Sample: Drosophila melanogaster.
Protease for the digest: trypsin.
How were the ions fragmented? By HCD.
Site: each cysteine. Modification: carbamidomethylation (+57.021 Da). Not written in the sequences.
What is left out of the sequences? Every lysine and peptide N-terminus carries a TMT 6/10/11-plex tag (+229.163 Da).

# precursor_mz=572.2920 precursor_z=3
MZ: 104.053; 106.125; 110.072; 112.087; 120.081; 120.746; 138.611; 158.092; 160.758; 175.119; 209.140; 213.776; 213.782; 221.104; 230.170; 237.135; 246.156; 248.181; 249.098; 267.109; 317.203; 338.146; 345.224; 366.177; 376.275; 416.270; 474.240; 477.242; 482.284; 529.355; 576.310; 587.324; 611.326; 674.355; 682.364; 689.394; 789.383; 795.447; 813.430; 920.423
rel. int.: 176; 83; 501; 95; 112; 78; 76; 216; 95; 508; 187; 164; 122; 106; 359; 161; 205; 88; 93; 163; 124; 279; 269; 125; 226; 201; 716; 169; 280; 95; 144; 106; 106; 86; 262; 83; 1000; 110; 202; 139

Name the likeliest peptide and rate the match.
* EDLSDMLAEHVAR (confidence 99%)

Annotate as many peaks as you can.
imm M at 104.053 | imm H at 110.072 | imm R-NH3 at 112.087 | y1-NH3+ at 158.092 | y1+ at 175.119 | int HV-CO at 209.140 | cleaved tag at 230.170 | int HV at 237.135 | y2+ at 246.156 | int EH-H2O at 249.098 | int EH at 267.109 | int AEH at 338.146 | y3+ at 345.224 | int EHV at 366.177 | b2+ at 474.240 | y4+ at 482.284 | b3+ at 587.324 | y5+ at 611.326 | b4+ at 674.355 | y6+ at 682.364 | b5+ at 789.383 | y7+ at 795.447 | b6+ at 920.423

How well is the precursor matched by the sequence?
From the calculated m/z, 572.2926, an error of -1.0 ppm follows.